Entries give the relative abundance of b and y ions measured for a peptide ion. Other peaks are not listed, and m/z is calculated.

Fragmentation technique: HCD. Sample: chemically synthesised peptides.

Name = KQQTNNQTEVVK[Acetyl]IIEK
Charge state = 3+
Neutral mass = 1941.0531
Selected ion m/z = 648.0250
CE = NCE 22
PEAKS
771.497:100 [y6] 870.566:90 [y7] 672.429:60 [y5] 999.608:59 [y8] 472.233:49 [b8^2] 536.755:43 [b9^2]
1100.656:40 [y9] 586.289:37 [b10^2] 421.709:33 [b7^2] 842.411:25 [b7] 276.155:22 [y2] 386.252:22 [y6^2]
502.324:22 [y4] 1072.502:21 [b9] 435.787:20 [y7^2] 777.418:19 [b13^2] 147.113:18 [y1] 389.239:17 [y3]
720.876:16 [b12^2] 500.308:15 [y8^2] 550.832:12 [y9^2] 943.459:12 [b8] 1171.570:12 [b10] 357.680:11 [b6^2]
385.219:10 [b3] 600.310:10 [b5] 635.823:8 [b11^2] 714.353:8 [b6] 833.960:8 [b14^2] 898.481:8 [b15^2]
257.161:3 [b2] 486.267:3 [b4] 336.718:2 [y5^2]
$$$$

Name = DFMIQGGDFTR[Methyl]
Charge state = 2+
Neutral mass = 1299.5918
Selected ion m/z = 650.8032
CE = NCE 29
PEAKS
794.379:100 [y7] 666.321:88 [y6] 263.103:79 [b2] 394.143:60 [b3] 907.463:48 [y8] 1038.504:17 [y9]
437.251:13 [y3] 609.299:12 [y5] 507.227:9 [b4] 189.135:6 [y1] 397.693:6 [y7^2] 454.235:5 [y8^2]
290.182:3 [y2] 519.755:3 [y9^2] 552.278:3 [y4]
$$$$

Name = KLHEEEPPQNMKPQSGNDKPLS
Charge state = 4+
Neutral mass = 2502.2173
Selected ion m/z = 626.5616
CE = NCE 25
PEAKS
579.958:100 [y16^3] 432.217:47 [b7^2] 766.373:40 [b6] 708.351:37 [y13^2] 820.907:37 [y15^2] 544.772:20 [b9^2]
480.743:17 [b8^2] 383.690:13 [b6^2] 547.607:10 [y15^3] 651.330:10 [y12^2] 772.380:10 [y14^2] 869.433:10 [y16^2]
316.187:7 [y3] 601.794:7 [b10^2] 521.762:3 [y10^2] 585.809:3 [y11^2] 863.426:3 [b7] 1042.516:3 [y10]
$$$$

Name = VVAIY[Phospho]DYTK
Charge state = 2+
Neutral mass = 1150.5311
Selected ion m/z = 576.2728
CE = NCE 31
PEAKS
953.402:100 [y7] 199.144:33 [b2] 769.280:28 [y5] 882.365:21 [y6] 270.181:10 [b3] 411.224:9 [y3]
477.204:7 [y7^2] 441.686:6 [y6^2] 1052.470:6 [y8] 526.251:5 [y4] 248.160:3 [y2] 147.113:2 [y1]
526.739:2 [y8^2]
$$$$

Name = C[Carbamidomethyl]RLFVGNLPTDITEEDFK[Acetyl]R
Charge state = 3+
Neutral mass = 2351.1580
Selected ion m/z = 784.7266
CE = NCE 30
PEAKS
960.508:100 [b8] 966.453:92 [y7] 847.424:89 [b7] 865.405:44 [y6] 736.362:38 [y5] 1392.664:37 [y11]
696.836:35 [y11^2] 607.320:23 [y4] 492.293:22 [y3] 1194.564:21 [y9] 676.360:19 [b5] 1079.537:19 [y8]
1273.636:19 [b11] 480.758:18 [b8^2] 1295.611:16 [y10] 733.381:15 [b6] 175.119:13 [y1] 424.216:12 [b7^2]
577.292:10 [b4] 637.322:7 [b11^2] 744.387:6 [b13^2] 345.224:5 [y2] 1386.720:5 [b12] 1158.609:4 [b10]
317.139:2 [b2] 367.194:2 [b6^2] 430.223:2 [b3] 529.284:2 [b9^2] 693.864:2 [b12^2] 483.730:1 [y7^2]
$$$$